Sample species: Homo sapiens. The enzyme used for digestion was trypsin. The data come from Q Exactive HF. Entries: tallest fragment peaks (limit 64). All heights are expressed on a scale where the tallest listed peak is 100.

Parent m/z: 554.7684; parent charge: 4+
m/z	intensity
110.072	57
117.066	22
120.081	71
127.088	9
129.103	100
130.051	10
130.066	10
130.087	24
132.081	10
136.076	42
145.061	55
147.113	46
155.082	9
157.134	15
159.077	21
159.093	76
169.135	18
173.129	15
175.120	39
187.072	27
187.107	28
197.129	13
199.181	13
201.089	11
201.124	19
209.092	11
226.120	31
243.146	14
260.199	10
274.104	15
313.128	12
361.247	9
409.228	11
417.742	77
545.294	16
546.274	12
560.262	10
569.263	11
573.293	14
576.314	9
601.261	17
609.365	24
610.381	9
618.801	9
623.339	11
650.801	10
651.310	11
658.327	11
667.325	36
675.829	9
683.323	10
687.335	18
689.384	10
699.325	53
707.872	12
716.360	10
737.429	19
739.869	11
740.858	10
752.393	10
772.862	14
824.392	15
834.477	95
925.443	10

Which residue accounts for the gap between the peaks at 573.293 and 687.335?
A gap of 114.042 fits asparagine (N), residue mass 114.043.

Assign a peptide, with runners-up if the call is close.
{"GSWVNKFPVEM(+15.99)THNHNFR": "99%"}

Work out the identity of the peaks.
Imm-W	159.093
Imm-F	120.081
Imm-H	110.072
b2	145.061
y11^2+	699.325
y1	175.120
y11-CH4SO^2+	667.325
a2	117.066
y5	687.335
y9^2+	601.261
y6	824.392
y12^2+	772.862
y4	573.293
b3-H2O	313.128
y9-CH4SO^2+	569.263
y10^2+	650.801
y7	925.443
y12-CH4SO^2+	740.858
y10-CH4SO^2+	618.801

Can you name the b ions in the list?
b2.

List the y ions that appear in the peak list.
y1, y4, y5, y6, y7, y9, y10, y11 and y12.

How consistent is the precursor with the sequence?
Compared with the calculated m/z (554.7668), the error amounts to +2.9 ppm.

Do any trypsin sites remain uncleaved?
1, after K6.